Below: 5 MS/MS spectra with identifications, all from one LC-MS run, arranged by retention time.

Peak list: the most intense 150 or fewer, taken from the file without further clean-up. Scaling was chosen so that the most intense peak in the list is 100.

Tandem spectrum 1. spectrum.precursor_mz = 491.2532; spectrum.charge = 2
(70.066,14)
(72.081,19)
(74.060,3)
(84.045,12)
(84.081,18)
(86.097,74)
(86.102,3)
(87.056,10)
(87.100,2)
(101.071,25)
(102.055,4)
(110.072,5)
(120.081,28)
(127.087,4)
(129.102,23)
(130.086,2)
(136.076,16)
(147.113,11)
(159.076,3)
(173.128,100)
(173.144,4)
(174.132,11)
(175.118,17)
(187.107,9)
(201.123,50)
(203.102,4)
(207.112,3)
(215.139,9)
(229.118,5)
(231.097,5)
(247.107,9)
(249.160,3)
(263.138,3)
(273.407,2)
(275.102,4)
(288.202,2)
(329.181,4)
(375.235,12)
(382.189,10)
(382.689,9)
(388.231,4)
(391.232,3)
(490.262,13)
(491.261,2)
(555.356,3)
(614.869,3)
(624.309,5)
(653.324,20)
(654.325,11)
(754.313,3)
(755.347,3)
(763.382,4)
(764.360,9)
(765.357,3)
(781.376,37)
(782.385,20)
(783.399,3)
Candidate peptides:
1) SIQYDSLR: 0.95
Chemical formula: C42H68N12O15
Calculated mass: 980.4927 Da
Error: -0.9 ppm
From protein: SSD domain-containing protein (THAPSDRAFT_21161, B8BTM9)
Fragment assignments:
84.045 imm. Q-17
86.097 imm. L/I
87.100 imm. L/I isotope
101.071 imm. Q
136.076 imm. Y
173.128 a2
174.132 a2 isotope
175.118 y1
201.123 b2
288.202 y2
329.181 b3
375.235 y3
382.189 y6-18^2
382.689 y6-18^2 isotope
653.324 y5
654.325 y5 isotope
764.360 y6-17
765.357 y6-17 isotope
781.376 y6
782.385 y6 isotope

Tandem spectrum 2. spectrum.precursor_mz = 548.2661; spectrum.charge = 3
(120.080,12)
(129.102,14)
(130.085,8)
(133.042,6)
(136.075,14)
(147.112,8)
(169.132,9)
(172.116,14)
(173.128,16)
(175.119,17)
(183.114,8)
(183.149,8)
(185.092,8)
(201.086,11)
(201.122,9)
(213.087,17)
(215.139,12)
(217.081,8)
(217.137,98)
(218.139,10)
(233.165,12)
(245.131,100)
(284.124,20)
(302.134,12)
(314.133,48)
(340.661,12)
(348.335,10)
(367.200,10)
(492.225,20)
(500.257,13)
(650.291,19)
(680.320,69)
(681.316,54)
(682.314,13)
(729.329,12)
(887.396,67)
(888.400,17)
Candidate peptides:
1) MLVPDTVGTGGDSHTR: 0.90
Chemical formula: C67H111N21O25S
Calculated mass: 1641.7781 Da
Error: -1.0 ppm
Fragment assignments:
173.128 internal TV-28
175.119 y1
183.114 internal TV-18
185.092 internal PD-28
201.122 internal TV
213.087 internal PD
217.081 internal DT
217.137 a2
218.139 a2 isotope
245.131 b2
314.133 internal PDT
500.257 y4
729.329 y7
887.396 y9
888.400 y9 isotope

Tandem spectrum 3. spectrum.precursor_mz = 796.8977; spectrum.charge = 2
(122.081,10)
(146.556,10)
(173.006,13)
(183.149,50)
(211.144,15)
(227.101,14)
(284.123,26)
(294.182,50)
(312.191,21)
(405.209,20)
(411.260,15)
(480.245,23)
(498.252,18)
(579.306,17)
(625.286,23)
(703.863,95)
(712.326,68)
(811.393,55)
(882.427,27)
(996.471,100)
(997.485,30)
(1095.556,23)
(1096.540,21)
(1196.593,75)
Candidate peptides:
1) DAPLTVNAVSGYSGGGK: 0.99
Chemical formula: C68H109N19O25
Calculated mass: 1591.7842 Da
Error: -2.1 ppm
From protein: N-acetyl-gamma-glutamyl-phosphate reductase, urea cycle (AGPR, B8BUF7)
Fragment assignments:
183.149 internal PL-28
211.144 internal PL
284.123 b3
294.182 internal PLT-18
312.191 internal PLT
405.209 y5
411.260 internal PLTV
480.245 b5-18
498.252 b5
579.306 b6-18
625.286 y7
703.863 y15^2
712.326 y8
811.393 y9
882.427 y10
996.471 y11
1095.556 y12
1196.593 y13

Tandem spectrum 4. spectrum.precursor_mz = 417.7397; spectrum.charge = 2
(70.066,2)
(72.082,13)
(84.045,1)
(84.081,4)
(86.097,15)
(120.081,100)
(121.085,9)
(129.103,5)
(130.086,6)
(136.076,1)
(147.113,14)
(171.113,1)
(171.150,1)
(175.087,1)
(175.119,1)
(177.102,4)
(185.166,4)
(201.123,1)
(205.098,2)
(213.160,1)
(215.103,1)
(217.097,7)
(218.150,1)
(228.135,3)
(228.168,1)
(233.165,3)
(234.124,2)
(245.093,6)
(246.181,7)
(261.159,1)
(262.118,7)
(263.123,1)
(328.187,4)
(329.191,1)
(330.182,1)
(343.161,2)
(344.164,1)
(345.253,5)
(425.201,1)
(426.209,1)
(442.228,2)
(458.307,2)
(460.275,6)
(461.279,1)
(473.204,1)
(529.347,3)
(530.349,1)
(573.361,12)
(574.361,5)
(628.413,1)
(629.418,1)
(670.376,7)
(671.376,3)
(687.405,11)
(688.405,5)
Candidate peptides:
1) FNLDVVK: 0.99
Chemical formula: C39H63N9O11
Calculated mass: 833.4647 Da
Error: +0.2 ppm
From protein: Uncharacterized protein (THAPSDRAFT_25840, B8CG97)
Fragment assignments:
72.082 imm. V
84.081 imm. K-17
86.097 imm. L/I
120.081 imm. F
121.085 imm. F isotope
129.103 y1-18
130.086 y1-17
147.113 y1
215.103 internal DV
228.135 internal NL
234.124 a2
245.093 b2-17
246.181 y2
262.118 b2
263.123 b2 isotope
328.187 internal LDV
329.191 internal LDV isotope
343.161 internal NLD
344.164 internal NLD isotope
345.253 y3
442.228 internal NLDV
460.275 y4
461.279 y4 isotope
473.204 b4-17
573.361 y5
574.361 y5 isotope
670.376 y6-17
671.376 y6-17 isotope
687.405 y6
688.405 y6 isotope

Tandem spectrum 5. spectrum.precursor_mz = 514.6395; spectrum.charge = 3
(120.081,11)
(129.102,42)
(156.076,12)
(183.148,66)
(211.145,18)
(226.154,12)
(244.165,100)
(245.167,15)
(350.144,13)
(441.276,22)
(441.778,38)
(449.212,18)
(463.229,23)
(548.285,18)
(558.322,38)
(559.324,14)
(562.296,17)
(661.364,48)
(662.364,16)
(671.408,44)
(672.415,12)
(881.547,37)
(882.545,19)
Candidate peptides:
1) LPDHVVPLLNSLPK: 0.99
Chemical formula: C72H120N18O19
Calculated mass: 1540.8977 Da
Error: -0.7 ppm
From protein: Citrate synthase (CSN1, B8CEG2)
Fragment assignments:
129.102 y1-18
183.148 a2
211.145 b2
226.154 y2-18
244.165 y2
245.167 y2 isotope
350.144 internal PDH
441.276 y8^2
449.212 internal PDHV
463.229 b4
548.285 internal PDHVV
558.322 y5
559.324 y5 isotope
562.296 b5
661.364 b6
662.364 b6 isotope
671.408 y6
672.415 y6 isotope
881.547 y8
882.545 y8 isotope

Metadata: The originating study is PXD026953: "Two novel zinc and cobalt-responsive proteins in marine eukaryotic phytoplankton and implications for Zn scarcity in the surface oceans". Recorded for this sample: organism: Thalassiosira pseudonana; strain: CCMP1335; material: whole cells; treatment: zinc added (no cobalt); time: log phase; medium: EDTA-buffered trace metal seawater medium. The protease used was trypsin. MS instrument: Q Exactive.